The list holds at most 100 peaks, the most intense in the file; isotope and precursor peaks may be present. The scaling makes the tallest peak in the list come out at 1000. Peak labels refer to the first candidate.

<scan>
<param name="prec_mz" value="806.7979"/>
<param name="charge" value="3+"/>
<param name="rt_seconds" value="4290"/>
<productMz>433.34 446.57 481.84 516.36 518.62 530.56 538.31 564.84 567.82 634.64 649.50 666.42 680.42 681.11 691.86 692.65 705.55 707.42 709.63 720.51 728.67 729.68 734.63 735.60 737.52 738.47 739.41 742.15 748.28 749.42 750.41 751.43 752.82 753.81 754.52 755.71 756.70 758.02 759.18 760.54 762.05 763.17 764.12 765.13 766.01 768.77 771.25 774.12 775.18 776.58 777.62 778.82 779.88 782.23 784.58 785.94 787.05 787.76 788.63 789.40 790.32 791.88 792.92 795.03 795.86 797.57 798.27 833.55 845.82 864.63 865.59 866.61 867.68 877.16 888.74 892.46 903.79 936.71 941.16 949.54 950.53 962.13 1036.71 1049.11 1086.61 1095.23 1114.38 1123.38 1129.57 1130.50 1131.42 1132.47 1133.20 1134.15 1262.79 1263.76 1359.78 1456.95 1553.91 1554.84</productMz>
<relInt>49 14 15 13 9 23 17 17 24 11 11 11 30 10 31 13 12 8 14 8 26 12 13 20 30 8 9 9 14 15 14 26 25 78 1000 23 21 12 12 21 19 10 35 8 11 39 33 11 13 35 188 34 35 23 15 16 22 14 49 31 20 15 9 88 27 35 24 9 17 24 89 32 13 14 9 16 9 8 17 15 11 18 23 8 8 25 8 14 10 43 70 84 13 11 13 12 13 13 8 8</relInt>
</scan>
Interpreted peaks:
y7: 1036.71
y10++ +PPE: 680.42
y12++ +PP: 777.62
b1 +(+304.21)-K(+304.21): 737.52
b2 +Q: 865.59
b4++ +PP: 530.56
b7++ +PPE: 691.86
b9++ +SG: 764.12
b9-H2O++: 754.52
b1 isotope: 738.47
b2 isotope: 866.61
Peptide: (+304.21)-K(+304.21)QPPPPESGPEQSK(+304.21), 99%
Modified residues: a TMTpro tag on the N-terminus, a TMTpro tag on K1 and a TMTpro tag on K14
Formula: C89[13C]21H179N21[15N]6O32
Explained intensity: 45%
Bonds covered: 5 of 13
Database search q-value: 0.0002
Protein: Histone-lysine N-methyltransferase 2A (KMT2A, Q03164)
Organism: Homo sapiens
Observed mass: 2417.372 Da
Residues whose order the peaks leave open: P5-E7, S8-G9, P10-K14

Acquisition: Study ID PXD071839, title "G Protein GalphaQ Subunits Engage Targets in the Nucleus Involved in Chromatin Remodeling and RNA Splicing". Biological source: Homo sapiens. Experimental condition: strain: HEK293A; material: cells; extract: streptavidin pulldown of biotinylated proteins; multiplexed conditions: Galphaq(Q209L)-TurboID, Galphaq(wild type)-TurboID, TurboID-CaaX control. The proteins underwent trypsin digestion. Mass spectrometer Orbitrap Fusion, fragmentation CID. Fragment tolerance: 0.5 m/z.